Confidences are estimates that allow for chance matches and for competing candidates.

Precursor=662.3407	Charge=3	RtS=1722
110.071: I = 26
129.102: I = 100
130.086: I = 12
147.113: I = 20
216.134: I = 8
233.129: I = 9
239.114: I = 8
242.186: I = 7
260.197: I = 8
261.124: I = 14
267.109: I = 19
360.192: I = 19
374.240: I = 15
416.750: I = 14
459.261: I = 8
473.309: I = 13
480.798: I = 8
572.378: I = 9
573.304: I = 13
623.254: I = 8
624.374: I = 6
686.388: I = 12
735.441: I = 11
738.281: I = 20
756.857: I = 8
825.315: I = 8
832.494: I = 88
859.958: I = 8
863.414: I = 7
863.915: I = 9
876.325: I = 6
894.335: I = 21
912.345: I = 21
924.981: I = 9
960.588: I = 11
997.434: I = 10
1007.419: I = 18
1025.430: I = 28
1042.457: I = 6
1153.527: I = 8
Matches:
* HENNQDSSLKPYVVNIK (high)
Mods: none; Monoisotopic mass: 1984.0014 Da; Intensity explained: 95%; Measured neutral mass: 1984.000 Da
Fragment annotation: 129.102 -> y1-H2O, 832.494 -> y7, 1025.430 -> b9, 110.071 -> immonium H, 912.345 -> b8, 894.335 -> b8-H2O, 738.281 -> b6, 147.113 -> y1, 360.192 -> internal-PYV, 267.109 -> b2, 1007.419 -> b9-H2O, 374.240 -> y3, 416.750 -> y7++, 261.124 -> internal-PY, 573.304 -> internal-PYVVN, 473.309 -> y4, 130.086 -> y1-NH3, 686.388 -> internal-PYVVNI, 960.588 -> y8, 735.441 -> y6, 997.434 -> a9, 863.915 -> b15++ 13C, 572.378 -> y5, 233.129 -> internal-PY-CO, 480.798 -> y8++, 260.197 -> y2, 459.261 -> internal-PYVV, 623.254 -> b5, 756.857 -> b13++, 1153.527 -> b10, 825.315 -> b7, 859.958 -> y15++, 239.114 -> a2, 863.414 -> b15++, 242.186 -> y2-H2O, 624.374 -> y11++

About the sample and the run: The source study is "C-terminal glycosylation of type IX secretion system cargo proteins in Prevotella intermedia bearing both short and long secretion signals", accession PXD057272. The sample is from Prevotella intermedia ATCC 25611 = DSM 20706. Conditions of this sample: strain: ATCC 25611; medium: brain-heart infusion and tryptic soy broth with hemin, vitamin K and cysteine; time: 24 h growth. For digestion, trypsin was used. Note that the instrument was Orbitrap Fusion Lumos.